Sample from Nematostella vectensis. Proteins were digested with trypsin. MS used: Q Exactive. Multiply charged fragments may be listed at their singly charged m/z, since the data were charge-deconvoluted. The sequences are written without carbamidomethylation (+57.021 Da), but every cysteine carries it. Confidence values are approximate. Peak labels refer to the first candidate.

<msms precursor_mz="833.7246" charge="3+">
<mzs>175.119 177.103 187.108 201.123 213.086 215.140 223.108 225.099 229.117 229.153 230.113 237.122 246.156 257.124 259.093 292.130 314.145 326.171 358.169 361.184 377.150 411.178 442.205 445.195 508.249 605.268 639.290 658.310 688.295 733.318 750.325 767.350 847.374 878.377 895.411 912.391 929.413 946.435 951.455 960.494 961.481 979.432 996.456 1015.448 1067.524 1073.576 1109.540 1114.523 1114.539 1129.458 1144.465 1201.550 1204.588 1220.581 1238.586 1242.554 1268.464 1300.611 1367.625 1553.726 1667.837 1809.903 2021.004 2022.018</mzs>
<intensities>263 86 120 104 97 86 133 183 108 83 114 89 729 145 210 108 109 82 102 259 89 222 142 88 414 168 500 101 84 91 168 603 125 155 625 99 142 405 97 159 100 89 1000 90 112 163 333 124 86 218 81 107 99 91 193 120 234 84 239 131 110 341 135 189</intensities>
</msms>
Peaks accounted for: 996.456: y8; 246.156: y2; 895.411: y7; 767.350: y6; 639.290: y5; 508.249: y4; 946.435: b8; 1109.540: y9; 175.119: y1; 361.184: y3; 1367.625: y11; 259.093: internal EE; 1238.586: y10; 605.268: b5; 750.325: y6-17; 878.377: y7-17; 257.124: internal QQ; 442.205: b4; 929.413: b8-17; 1553.726: y13; 847.374: b7; 1114.523: b10-18; 187.108: internal VS; 230.113: internal TQ; 314.145: b3; 229.117: internal VE; 292.130: internal QY; 201.123: internal VE-28; 358.169: internal TQQ; 1220.581: y10-18; 733.318: b6; 1015.448: b9-18; 979.432: y8-17; 445.195: internal SVEE; 215.140: internal LT
Candidate peptides: {"ANQQYQNVSVEELTQQMFDAR": "near certain"}
Modifications: none; Molecular formula: C105H163N31O38S; Calculated mass: 2498.1496 Da; Matched intensity: 69%; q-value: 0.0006; Source protein: Tubulin beta chain (NEMVEDRAFT_v1g196813, A7RGG3); Location: 279-299; Species: Nematostella vectensis; Precursor neutral mass: 2498.152 Da